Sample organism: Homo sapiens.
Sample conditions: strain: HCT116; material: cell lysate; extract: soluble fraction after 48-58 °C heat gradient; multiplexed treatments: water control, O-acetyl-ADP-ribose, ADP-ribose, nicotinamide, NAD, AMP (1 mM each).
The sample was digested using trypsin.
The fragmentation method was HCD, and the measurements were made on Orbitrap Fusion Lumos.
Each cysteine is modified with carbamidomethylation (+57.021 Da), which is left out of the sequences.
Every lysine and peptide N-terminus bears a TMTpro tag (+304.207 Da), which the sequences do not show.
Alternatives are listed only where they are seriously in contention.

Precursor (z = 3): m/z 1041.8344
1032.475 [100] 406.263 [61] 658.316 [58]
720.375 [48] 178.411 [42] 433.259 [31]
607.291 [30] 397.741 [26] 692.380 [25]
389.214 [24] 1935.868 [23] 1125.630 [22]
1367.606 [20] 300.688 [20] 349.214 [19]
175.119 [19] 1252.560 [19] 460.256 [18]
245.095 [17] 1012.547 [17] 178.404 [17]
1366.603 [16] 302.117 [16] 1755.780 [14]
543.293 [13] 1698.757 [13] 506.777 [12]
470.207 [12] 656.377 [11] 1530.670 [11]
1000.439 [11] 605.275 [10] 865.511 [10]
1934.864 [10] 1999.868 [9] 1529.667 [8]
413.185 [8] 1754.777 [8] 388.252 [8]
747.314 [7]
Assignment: TPPPPAM[Oxidation]IPM[Oxidation]GPAYNGYPGGYPGDVDR
Estimated confidence: 90%
Molecular formula: C134[13C]7H208N32[15N]2O42S2; Error: +0.4 ppm; Bond coverage: 12 of 26; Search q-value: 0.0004; Protein: Lipolysis-stimulated lipoprotein receptor (LSR, Q86X29)
Explained peaks:
| m/z | ion |
|---|---|
| 175.12 | y1 |
| 245.10 | PM[Oxidation] internal |
| 302.12 | PM[Oxidation]G internal |
| 389.21 | y3 |
| 406.26 | b1 |
| 413.19 | PPAM[Oxidation] internal |
| 460.26 | PPPPA internal |
| 470.21 | PM[Oxidation]GPA internal |
| 607.29 | PPPPAM[Oxidation] internal |
| 658.32 | y6 |
| 865.51 | b6 |
| 1012.55 | b7 |
| 1032.48 | y10 |
| 1125.63 | b8 |
| 1252.56 | y12 |
| 1366.60 | y13 |
| 1367.61 | y13 isotope |
| 1529.67 | y14 |
| 1530.67 | y14 isotope |
| 1754.78 | y17 |
| 1755.78 | y17 isotope |
| 1934.86 | y19-CH4SO |